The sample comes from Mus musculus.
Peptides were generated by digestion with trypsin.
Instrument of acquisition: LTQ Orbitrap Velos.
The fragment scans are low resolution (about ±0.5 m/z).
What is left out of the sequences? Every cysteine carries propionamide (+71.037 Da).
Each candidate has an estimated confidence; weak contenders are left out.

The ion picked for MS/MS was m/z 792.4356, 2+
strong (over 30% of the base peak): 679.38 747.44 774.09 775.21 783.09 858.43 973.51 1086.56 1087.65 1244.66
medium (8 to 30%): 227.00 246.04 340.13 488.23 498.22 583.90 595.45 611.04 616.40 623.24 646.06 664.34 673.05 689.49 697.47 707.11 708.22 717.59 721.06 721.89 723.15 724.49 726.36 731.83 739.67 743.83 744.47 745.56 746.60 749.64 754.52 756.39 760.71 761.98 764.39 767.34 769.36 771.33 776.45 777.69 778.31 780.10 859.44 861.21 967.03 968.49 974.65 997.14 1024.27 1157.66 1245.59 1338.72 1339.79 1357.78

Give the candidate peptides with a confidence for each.
PELSALDLEKLEAR 0.99

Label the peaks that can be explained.
227.00 -> b2, 246.04 -> y2, 340.13 -> b3, 488.23 -> y4, 498.22 -> b5, 616.40 -> y5, 679.38 -> y12(2+), 726.36 -> b7, 783.09 -> prec-H2O(2+), 858.43 -> y7, 859.44 -> y7 isotope, 968.49 -> b9, 973.51 -> y8, 974.65 -> y8 isotope, 1086.56 -> y9, 1087.65 -> y9 isotope, 1157.66 -> y10, 1244.66 -> y11, 1245.59 -> y11 isotope, 1338.72 -> b12, 1357.78 -> y12

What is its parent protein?
Msx2-interacting protein (Spen, Q62504), residues 987 to 1000.

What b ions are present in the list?
b2, b3, b5, b7, b9 and b12.